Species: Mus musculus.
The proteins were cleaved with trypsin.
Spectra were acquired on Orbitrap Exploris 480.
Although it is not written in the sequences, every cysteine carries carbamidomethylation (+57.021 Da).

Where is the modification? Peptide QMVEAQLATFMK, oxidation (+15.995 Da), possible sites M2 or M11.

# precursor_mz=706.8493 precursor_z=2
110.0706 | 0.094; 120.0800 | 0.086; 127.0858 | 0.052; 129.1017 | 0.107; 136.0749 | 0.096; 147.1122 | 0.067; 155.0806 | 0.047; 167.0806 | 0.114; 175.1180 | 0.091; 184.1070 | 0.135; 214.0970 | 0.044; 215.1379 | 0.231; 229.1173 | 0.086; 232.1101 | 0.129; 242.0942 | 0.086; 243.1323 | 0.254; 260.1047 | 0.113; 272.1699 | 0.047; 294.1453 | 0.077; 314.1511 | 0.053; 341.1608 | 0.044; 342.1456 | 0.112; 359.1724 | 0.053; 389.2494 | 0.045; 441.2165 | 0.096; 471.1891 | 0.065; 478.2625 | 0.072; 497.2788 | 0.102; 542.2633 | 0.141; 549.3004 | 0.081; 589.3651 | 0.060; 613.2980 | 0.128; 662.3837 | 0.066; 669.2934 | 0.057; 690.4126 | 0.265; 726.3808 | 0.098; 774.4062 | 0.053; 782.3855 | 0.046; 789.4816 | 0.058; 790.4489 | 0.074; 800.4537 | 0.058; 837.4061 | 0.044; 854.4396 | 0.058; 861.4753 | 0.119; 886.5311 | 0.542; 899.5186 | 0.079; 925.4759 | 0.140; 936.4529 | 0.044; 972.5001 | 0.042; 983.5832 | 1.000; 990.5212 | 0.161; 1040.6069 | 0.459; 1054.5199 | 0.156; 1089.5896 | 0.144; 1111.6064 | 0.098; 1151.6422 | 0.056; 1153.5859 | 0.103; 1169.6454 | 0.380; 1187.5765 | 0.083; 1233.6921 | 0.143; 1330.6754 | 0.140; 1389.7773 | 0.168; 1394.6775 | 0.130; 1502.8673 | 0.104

The answer is M11, corresponding to QMVEAQLATFM[Oxidation]K. y4 at 542.2633, y8 at 925.4759 and y9 at 1054.5199: consistent with M11, not with M2.

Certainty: almost certain
Peak labels:
- 147.1122: y1
- 294.1453: y2
- 441.2165: y3
- 542.2633: y4
- 613.2980: y5
- 726.3808: y6
- 854.4396: y7
- 925.4759: y8
- 1054.5199: y9
- 1153.5859: y10
- 260.1047: b2
- 359.1724: b3
- 129.1017: y1-H2O
- 478.2625: y4-CH4SO
- 549.3004: y5-CH4SO
- 662.3837: y6-CH4SO
- 837.4061: y7-NH3
- 861.4753: y8-CH4SO
- 990.5212: y9-CH4SO
- 1089.5896: y10-CH4SO
- 242.0942: b2-H2O
- 341.1608: b3-H2O
- 342.1456: b3-NH3
- 471.1891: b4-NH3
- 669.2934: b6-H2O
- 782.3855: b7-H2O
- 232.1101: a2
- 120.0800: imm(F)
Probable second peptide in the scan: LEEGPPVTTVLTR, 2+, precursor 706.39. Ions: y1 175.1180, b2 243.1323, y3 389.2494, y5 589.3651, y6 690.4126, y7 789.4816, y8 886.5311, y9 983.5832, y10 1040.6069, y11 1169.6454